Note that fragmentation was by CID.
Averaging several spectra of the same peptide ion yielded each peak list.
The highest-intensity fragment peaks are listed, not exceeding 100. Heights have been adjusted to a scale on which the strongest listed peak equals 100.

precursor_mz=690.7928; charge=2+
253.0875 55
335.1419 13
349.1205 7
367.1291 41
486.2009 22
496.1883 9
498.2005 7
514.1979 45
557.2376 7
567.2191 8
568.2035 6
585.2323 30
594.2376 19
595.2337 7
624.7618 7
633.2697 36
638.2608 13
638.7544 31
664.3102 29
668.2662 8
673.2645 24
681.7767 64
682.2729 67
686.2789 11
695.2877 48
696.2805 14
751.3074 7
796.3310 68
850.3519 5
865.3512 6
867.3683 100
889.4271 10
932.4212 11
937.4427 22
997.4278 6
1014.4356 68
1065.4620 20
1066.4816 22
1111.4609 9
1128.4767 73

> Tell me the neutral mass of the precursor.
Computed: 1379.571 Da. Method: (m/z − 1.00728) × 2.

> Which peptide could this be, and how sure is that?
DHNFATTC[+57.0215]VC[+57.0215]R
Match confidence: 0.99

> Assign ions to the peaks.
y2 = 335.1419 | y4 = 594.2376 | y5 = 695.2877 | y6 = 796.3310 | y7 = 867.3683 | y8 = 1014.4356 | y9 = 1128.4767 | y10 2+ = 633.2697 | b2 = 253.0875 | b3 = 367.1291 | b4 = 514.1979 | b5 = 585.2323 | b6 = 686.2789 | y10-NH3 2+ = 624.7618 | b3-H2O = 349.1205 | b4-H2O = 496.1883 | b5-H2O = 567.2191 | b5-NH3 = 568.2035 | b6-H2O = 668.2662 | a4 = 486.2009 | a5 = 557.2376 | parent-H2O 2+ = 681.7767 | parent-NH3 2+ = 682.2729 | y4 isotope = 595.2337 | y5 isotope = 696.2805